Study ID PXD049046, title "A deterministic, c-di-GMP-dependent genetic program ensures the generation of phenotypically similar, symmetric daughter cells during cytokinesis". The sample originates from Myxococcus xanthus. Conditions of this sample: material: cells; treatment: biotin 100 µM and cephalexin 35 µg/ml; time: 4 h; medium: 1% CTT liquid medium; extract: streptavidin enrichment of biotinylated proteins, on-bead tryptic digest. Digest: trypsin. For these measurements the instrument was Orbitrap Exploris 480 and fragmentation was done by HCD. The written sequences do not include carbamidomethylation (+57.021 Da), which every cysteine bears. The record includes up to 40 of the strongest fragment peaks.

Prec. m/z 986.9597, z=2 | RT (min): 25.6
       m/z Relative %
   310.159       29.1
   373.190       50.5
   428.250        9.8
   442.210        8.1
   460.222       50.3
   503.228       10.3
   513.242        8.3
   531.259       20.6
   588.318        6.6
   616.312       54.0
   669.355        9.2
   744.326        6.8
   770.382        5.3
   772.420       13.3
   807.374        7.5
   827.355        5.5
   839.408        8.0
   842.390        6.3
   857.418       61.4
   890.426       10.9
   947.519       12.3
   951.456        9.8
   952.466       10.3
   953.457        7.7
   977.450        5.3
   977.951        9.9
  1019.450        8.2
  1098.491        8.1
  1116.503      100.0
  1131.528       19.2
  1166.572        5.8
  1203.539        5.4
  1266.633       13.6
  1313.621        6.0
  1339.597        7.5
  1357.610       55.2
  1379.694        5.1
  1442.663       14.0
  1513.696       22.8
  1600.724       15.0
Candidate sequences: no reliable match
Precursor neutral mass: 1971.905 Da